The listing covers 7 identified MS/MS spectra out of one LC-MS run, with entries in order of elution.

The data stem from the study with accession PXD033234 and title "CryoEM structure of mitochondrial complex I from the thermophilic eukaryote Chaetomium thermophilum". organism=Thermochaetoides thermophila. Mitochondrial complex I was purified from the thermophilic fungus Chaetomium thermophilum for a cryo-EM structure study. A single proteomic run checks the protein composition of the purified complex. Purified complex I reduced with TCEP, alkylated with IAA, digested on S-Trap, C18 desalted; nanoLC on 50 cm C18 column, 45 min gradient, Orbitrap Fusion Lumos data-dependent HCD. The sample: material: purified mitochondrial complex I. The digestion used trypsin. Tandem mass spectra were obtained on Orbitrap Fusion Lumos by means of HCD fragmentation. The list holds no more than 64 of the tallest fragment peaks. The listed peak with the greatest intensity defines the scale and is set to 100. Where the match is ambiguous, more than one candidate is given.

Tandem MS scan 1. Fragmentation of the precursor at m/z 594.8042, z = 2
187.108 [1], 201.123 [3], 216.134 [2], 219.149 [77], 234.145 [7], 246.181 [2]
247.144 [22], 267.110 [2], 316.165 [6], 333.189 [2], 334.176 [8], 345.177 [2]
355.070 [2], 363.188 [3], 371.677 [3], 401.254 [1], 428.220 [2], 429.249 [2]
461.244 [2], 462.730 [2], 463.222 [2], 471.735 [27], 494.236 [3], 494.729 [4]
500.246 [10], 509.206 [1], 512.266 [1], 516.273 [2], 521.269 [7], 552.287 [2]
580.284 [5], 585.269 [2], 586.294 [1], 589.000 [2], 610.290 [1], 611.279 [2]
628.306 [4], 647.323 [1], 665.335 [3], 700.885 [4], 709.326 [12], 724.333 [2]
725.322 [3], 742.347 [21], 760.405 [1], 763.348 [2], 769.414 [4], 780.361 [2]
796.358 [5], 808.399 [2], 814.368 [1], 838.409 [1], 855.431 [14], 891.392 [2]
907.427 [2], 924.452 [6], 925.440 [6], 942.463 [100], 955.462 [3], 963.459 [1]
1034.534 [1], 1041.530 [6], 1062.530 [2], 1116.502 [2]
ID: FVSLNQHESK [99%]
Precursor mass error: +0.3 ppm
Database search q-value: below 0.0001
Protein match: Uncharacterized protein (CTHT_0022920, G0S4I2)
Measured neutral mass: 1187.594 Da
Labelled peaks:
187.108 [1] = int(VS), 201.123 [3] = int(SL), 216.134 [2] = y2-H2O, 219.149 [77] = a2, 234.145 [7] = y2, 246.181 [2] = ?
247.144 [22] = b2, 267.110 [2] = int(HE), 316.165 [6] = b3-H2O, 333.189 [2] = ?, 334.176 [8] = b3, 345.177 [2] = y3-H2O
355.070 [2] = ?, 363.188 [3] = y3, 371.677 [3] = y6(2+), 401.254 [1] = ?, 428.220 [2] = y7(2+), 429.249 [2] = b4-H2O
461.244 [2] = ?, 462.730 [2] = y8-H2O(2+), 463.222 [2] = y8-NH3(2+), 471.735 [27] = y8(2+), 494.236 [3] = ?, 494.729 [4] = ?
500.246 [10] = y4, 509.206 [1] = int(NQHE), 512.266 [1] = y9-H2O(2+), 516.273 [2] = ?, 521.269 [7] = y9(2+), 552.287 [2] = ?
580.284 [5] = ?, 585.269 [2] = ?, 586.294 [1] = prec-NH3(2+), 589.000 [2] = ?, 610.290 [1] = y5-H2O, 611.279 [2] = y5-NH3
628.306 [4] = y5, 647.323 [1] = ?, 665.335 [3] = ?, 700.885 [4] = ?, 709.326 [12] = ?, 724.333 [2] = y6-H2O
725.322 [3] = y6-NH3, 742.347 [21] = y6, 760.405 [1] = ?, 763.348 [2] = ?, 769.414 [4] = ?, 780.361 [2] = ?
796.358 [5] = ?, 808.399 [2] = ?, 814.368 [1] = ?, 838.409 [1] = y7-NH3, 855.431 [14] = y7, 891.392 [2] = ?
907.427 [2] = ?, 924.452 [6] = y8-H2O, 925.440 [6] = y8-NH3, 942.463 [100] = y8, 955.462 [3] = b8, 963.459 [1] = ?
1034.534 [1] = ?, 1041.530 [6] = y9, 1062.530 [2] = ?, 1116.502 [2] = ?

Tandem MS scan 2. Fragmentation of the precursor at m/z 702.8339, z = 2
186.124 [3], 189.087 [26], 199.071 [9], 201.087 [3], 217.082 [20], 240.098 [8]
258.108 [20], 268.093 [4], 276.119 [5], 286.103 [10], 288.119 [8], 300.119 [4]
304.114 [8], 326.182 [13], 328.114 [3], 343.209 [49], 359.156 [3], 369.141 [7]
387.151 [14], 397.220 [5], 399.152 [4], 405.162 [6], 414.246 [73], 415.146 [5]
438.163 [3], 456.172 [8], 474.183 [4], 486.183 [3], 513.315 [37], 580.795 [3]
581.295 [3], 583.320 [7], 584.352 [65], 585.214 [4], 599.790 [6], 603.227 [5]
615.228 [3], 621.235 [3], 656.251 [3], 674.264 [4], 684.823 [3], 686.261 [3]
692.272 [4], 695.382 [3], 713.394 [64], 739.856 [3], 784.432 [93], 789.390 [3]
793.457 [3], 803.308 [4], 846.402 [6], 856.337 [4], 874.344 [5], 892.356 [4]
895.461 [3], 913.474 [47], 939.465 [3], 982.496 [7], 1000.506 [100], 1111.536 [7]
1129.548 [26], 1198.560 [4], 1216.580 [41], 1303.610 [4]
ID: TSSESEAEAVAPAR [99%]
Precursor mass error: +0.3 ppm
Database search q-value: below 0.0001
Protein match: Gamma-butyrobetaine hydroxylase-like protein (CTHT_0019990, G0S378)
Measured neutral mass: 1403.653 Da
Labelled peaks:
186.124 [3] = ?, 189.087 [26] = b2, 199.071 [9] = int(SE-H2O), 201.087 [3] = int(EA), 217.082 [20] = int(SE), 240.098 [8] = ?
258.108 [20] = b3-H2O, 268.093 [4] = ?, 276.119 [5] = b3, 286.103 [10] = int(SSE-H2O), 288.119 [8] = int(SEA), 300.119 [4] = ?
304.114 [8] = int(SSE), 326.182 [13] = y3-NH3, 328.114 [3] = ?, 343.209 [49] = y3, 359.156 [3] = ?, 369.141 [7] = ?
387.151 [14] = b4-H2O, 397.220 [5] = y4-NH3, 399.152 [4] = ?, 405.162 [6] = b4, 414.246 [73] = y4, 415.146 [5] = ?
438.163 [3] = ?, 456.172 [8] = ?, 474.183 [4] = b5-H2O, 486.183 [3] = ?, 513.315 [37] = y5, 580.795 [3] = ?
581.295 [3] = ?, 583.320 [7] = ?, 584.352 [65] = y6, 585.214 [4] = ?, 599.790 [6] = y12-H2O(2+), 603.227 [5] = b6-H2O
615.228 [3] = ?, 621.235 [3] = b6, 656.251 [3] = ?, 674.264 [4] = b7-H2O, 684.823 [3] = ?, 686.261 [3] = ?
692.272 [4] = b7, 695.382 [3] = y7-H2O, 713.394 [64] = y7, 739.856 [3] = ?, 784.432 [93] = y8, 789.390 [3] = ?
793.457 [3] = ?, 803.308 [4] = b8-H2O, 846.402 [6] = ?, 856.337 [4] = ?, 874.344 [5] = b9-H2O, 892.356 [4] = b9
895.461 [3] = y9-H2O, 913.474 [47] = y9, 939.465 [3] = ?, 982.496 [7] = y10-H2O, 1000.506 [100] = y10, 1111.536 [7] = y11-H2O
1129.548 [26] = y11, 1198.560 [4] = y12-H2O, 1216.580 [41] = y12, 1303.610 [4] = y13

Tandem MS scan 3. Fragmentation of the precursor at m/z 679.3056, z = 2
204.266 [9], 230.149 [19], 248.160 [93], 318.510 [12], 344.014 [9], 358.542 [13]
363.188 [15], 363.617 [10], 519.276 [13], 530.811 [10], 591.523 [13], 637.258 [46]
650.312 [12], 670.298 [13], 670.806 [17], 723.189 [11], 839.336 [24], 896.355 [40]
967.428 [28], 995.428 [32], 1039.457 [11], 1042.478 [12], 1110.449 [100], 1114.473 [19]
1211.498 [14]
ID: SRDYDAMGVDTK [99%]
Precursor mass error: -1.0 ppm
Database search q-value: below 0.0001
Protein match: RuvB-like helicase (CTHT_0006170, G0RYC2)
Measured neutral mass: 1356.597 Da
Labelled peaks:
204.266 [9] = ?, 230.149 [19] = y2-H2O, 248.160 [93] = y2, 318.510 [12] = ?, 344.014 [9] = ?, 358.542 [13] = ?
363.188 [15] = y3, 363.617 [10] = ?, 519.276 [13] = y5, 530.811 [10] = ?, 591.523 [13] = ?, 637.258 [46] = b5
650.312 [12] = y6, 670.298 [13] = prec-H2O(2+), 670.806 [17] = prec-H2O(2+)+i, 723.189 [11] = ?, 839.336 [24] = b7, 896.355 [40] = b8
967.428 [28] = a9, 995.428 [32] = b9, 1039.457 [11] = ?, 1042.478 [12] = ?, 1110.449 [100] = b10, 1114.473 [19] = y10
1211.498 [14] = b11

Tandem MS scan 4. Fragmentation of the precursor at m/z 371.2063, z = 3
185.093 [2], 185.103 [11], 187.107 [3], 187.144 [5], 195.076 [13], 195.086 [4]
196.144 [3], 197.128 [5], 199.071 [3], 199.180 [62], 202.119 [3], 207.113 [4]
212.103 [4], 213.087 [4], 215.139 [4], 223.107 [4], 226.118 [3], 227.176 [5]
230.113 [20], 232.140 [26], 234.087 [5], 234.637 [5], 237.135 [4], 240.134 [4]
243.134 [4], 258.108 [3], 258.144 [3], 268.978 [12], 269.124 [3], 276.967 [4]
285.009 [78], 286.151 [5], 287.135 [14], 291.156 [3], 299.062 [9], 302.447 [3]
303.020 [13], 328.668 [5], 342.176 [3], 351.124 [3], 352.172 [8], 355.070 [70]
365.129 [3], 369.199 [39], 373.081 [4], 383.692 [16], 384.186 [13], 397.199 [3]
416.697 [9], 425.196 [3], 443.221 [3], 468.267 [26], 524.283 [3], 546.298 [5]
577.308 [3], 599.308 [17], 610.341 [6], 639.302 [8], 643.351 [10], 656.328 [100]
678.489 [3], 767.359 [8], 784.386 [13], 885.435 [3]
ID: LITQGMVHGR [99%]
Precursor mass error: +0.2 ppm
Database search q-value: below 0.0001
Protein match: leucine--tRNA ligase (CTHT_0067600, G0SGU5)
Measured neutral mass: 1110.597 Da
Labelled peaks:
185.093 [2] = ?, 185.103 [11] = y3(2+), 187.107 [3] = ?, 187.144 [5] = int(IT-CO), 195.076 [13] = ?, 195.086 [4] = int(HG)
196.144 [3] = ?, 197.128 [5] = int(IT-H2O), 199.071 [3] = ?, 199.180 [62] = a2, 202.119 [3] = int(TQ-CO), 207.113 [4] = ?
212.103 [4] = int(TQ-H2O), 213.087 [4] = ?, 215.139 [4] = int(IT), 223.107 [4] = ?, 226.118 [3] = ?, 227.176 [5] = b2
230.113 [20] = int(TQ), 232.140 [26] = y2, 234.087 [5] = ?, 234.637 [5] = y4(2+), 237.135 [4] = int(VH), 240.134 [4] = ?
243.134 [4] = ?, 258.108 [3] = ?, 258.144 [3] = ?, 268.978 [12] = ?, 269.124 [3] = int(TQG-H2O), 276.967 [4] = ?
285.009 [78] = ?, 286.151 [5] = ?, 287.135 [14] = int(TQG), 291.156 [3] = ?, 299.062 [9] = ?, 302.447 [3] = ?
303.020 [13] = ?, 328.668 [5] = y6(2+), 342.176 [3] = ?, 351.124 [3] = ?, 352.172 [8] = y3-NH3, 355.070 [70] = ?
365.129 [3] = ?, 369.199 [39] = y3, 373.081 [4] = ?, 383.692 [16] = ?, 384.186 [13] = y7-NH3(2+), 397.199 [3] = ?
416.697 [9] = ?, 425.196 [3] = int(GMVH), 443.221 [3] = y8(2+), 468.267 [26] = y4, 524.283 [3] = ?, 546.298 [5] = ?
577.308 [3] = ?, 599.308 [17] = y5, 610.341 [6] = ?, 639.302 [8] = y6-NH3, 643.351 [10] = ?, 656.328 [100] = y6
678.489 [3] = ?, 767.359 [8] = y7-NH3, 784.386 [13] = y7, 885.435 [3] = y8

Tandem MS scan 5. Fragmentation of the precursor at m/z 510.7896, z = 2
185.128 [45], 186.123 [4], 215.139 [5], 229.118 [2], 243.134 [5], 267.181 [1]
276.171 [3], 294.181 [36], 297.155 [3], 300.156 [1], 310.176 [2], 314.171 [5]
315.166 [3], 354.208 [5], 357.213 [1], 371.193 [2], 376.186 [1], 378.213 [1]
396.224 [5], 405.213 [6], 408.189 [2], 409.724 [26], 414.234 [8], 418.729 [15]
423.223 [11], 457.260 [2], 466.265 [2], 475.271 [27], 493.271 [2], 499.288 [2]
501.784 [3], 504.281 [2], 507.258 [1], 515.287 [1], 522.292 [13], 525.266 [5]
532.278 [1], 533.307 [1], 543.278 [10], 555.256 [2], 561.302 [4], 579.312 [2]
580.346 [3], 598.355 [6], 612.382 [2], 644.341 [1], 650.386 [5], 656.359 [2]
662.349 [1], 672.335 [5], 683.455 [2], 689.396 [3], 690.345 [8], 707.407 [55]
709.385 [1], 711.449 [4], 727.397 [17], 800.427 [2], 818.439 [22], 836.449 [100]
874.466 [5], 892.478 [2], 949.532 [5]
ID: ALEGKVEFK [99%]
Precursor mass error: -0.5 ppm
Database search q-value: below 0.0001
Protein match: Dolichyl-phosphate-mannose--protein mannosyltransferase (CTHT_0011540, G0S0X1)
Measured neutral mass: 1019.565 Da
Labelled peaks:
185.128 [45] = b2, 186.123 [4] = int(GK), 215.139 [5] = int(LE-CO), 229.118 [2] = int(VE), 243.134 [5] = int(LE), 267.181 [1] = ?
276.171 [3] = y2-H2O, 294.181 [36] = y2, 297.155 [3] = int(EGK-H2O), 300.156 [1] = int(LEG), 310.176 [2] = ?, 314.171 [5] = b3
315.166 [3] = int(EGK), 354.208 [5] = y6(2+), 357.213 [1] = int(KVE), 371.193 [2] = b4, 376.186 [1] = int(VEF), 378.213 [1] = ?
396.224 [5] = ?, 405.213 [6] = y3-H2O, 408.189 [2] = ?, 409.724 [26] = y7-H2O(2+), 414.234 [8] = int(EGKV), 418.729 [15] = y7(2+)
423.223 [11] = y3, 457.260 [2] = ?, 466.265 [2] = y8-H2O(2+), 475.271 [27] = y8(2+), 493.271 [2] = ?, 499.288 [2] = b5
501.784 [3] = prec-H2O(2+), 504.281 [2] = y4-H2O, 507.258 [1] = ?, 515.287 [1] = ?, 522.292 [13] = y4, 525.266 [5] = ?
532.278 [1] = ?, 533.307 [1] = ?, 543.278 [10] = ?, 555.256 [2] = ?, 561.302 [4] = ?, 579.312 [2] = ?
580.346 [3] = b6-H2O, 598.355 [6] = b6, 612.382 [2] = ?, 644.341 [1] = ?, 650.386 [5] = y5, 656.359 [2] = ?
662.349 [1] = ?, 672.335 [5] = ?, 683.455 [2] = ?, 689.396 [3] = y6-H2O, 690.345 [8] = ?, 707.407 [55] = y6
709.385 [1] = b7-H2O, 711.449 [4] = ?, 727.397 [17] = b7, 800.427 [2] = ?, 818.439 [22] = y7-H2O, 836.449 [100] = y7
874.466 [5] = b8, 892.478 [2] = ?, 949.532 [5] = y8

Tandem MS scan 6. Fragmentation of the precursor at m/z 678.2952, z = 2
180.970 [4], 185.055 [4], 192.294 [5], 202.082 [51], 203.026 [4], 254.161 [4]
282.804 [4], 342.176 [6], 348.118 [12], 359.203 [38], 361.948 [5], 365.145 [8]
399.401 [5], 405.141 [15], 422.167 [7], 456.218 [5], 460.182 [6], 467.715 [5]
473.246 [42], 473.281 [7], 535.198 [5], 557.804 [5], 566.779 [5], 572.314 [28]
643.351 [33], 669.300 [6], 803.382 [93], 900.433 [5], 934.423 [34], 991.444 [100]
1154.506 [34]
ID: SNYGMC[+57.0215]AVNPSR [99%]
Precursor mass error: +0.0 ppm
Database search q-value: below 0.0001
Protein match: Fatty acid synthase subunit beta (CTHT_0037750, G0S867)
Measured neutral mass: 1354.576 Da
Labelled peaks:
180.970 [4] = ?, 185.055 [4] = b2-NH3, 192.294 [5] = ?, 202.082 [51] = b2, 203.026 [4] = ?, 254.161 [4] = ?
282.804 [4] = ?, 342.176 [6] = y3-NH3, 348.118 [12] = b3-NH3, 359.203 [38] = y3, 361.948 [5] = ?, 365.145 [8] = b3
399.401 [5] = ?, 405.141 [15] = b4-NH3, 422.167 [7] = b4, 456.218 [5] = y4-NH3, 460.182 [6] = ?, 467.715 [5] = y8(2+)
473.246 [42] = y4, 473.281 [7] = ?, 535.198 [5] = b5-H2O, 557.804 [5] = ?, 566.779 [5] = ?, 572.314 [28] = y5
643.351 [33] = y6, 669.300 [6] = ?, 803.382 [93] = y7, 900.433 [5] = ?, 934.423 [34] = y8, 991.444 [100] = y9
1154.506 [34] = y10

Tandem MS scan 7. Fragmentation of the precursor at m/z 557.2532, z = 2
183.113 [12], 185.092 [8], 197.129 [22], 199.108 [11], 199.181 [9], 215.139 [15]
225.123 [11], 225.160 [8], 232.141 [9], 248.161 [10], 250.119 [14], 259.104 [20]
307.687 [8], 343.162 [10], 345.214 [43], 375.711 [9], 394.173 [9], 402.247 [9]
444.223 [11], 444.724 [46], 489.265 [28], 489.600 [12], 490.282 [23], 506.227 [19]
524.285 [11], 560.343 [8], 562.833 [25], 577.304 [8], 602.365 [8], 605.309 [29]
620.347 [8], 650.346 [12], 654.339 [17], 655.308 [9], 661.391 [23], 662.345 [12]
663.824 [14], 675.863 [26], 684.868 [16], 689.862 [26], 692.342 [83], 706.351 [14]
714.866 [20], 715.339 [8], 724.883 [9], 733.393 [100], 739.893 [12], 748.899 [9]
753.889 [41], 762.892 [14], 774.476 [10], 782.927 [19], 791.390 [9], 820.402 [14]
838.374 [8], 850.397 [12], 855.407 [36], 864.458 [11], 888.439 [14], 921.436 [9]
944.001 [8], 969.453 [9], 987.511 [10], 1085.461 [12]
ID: SGNYSDAMLR [99%]
Precursor mass error: -0.2 ppm
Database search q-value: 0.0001
Protein match: EDC4-like protein pdc1 beta-propeller domain-containing protein (CTHT_0007720, G0RYS4)
Measured neutral mass: 1112.492 Da
Labelled peaks:
183.113 [12] = ?, 185.092 [8] = ?, 197.129 [22] = ?, 199.108 [11] = ?, 199.181 [9] = ?, 215.139 [15] = ?
225.123 [11] = ?, 225.160 [8] = ?, 232.141 [9] = ?, 248.161 [10] = ?, 250.119 [14] = ?, 259.104 [20] = b3
307.687 [8] = ?, 343.162 [10] = ?, 345.214 [43] = ?, 375.711 [9] = ?, 394.173 [9] = ?, 402.247 [9] = ?
444.223 [11] = ?, 444.724 [46] = ?, 489.265 [28] = ?, 489.600 [12] = ?, 490.282 [23] = y4, 506.227 [19] = ?
524.285 [11] = ?, 560.343 [8] = ?, 562.833 [25] = ?, 577.304 [8] = ?, 602.365 [8] = ?, 605.309 [29] = y5
620.347 [8] = ?, 650.346 [12] = ?, 654.339 [17] = ?, 655.308 [9] = ?, 661.391 [23] = ?, 662.345 [12] = ?
663.824 [14] = ?, 675.863 [26] = ?, 684.868 [16] = ?, 689.862 [26] = ?, 692.342 [83] = y6, 706.351 [14] = ?
714.866 [20] = ?, 715.339 [8] = ?, 724.883 [9] = ?, 733.393 [100] = ?, 739.893 [12] = ?, 748.899 [9] = ?
753.889 [41] = ?, 762.892 [14] = ?, 774.476 [10] = ?, 782.927 [19] = ?, 791.390 [9] = ?, 820.402 [14] = ?
838.374 [8] = y7-NH3, 850.397 [12] = ?, 855.407 [36] = y7, 864.458 [11] = ?, 888.439 [14] = ?, 921.436 [9] = ?
944.001 [8] = ?, 969.453 [9] = y8, 987.511 [10] = ?, 1085.461 [12] = ?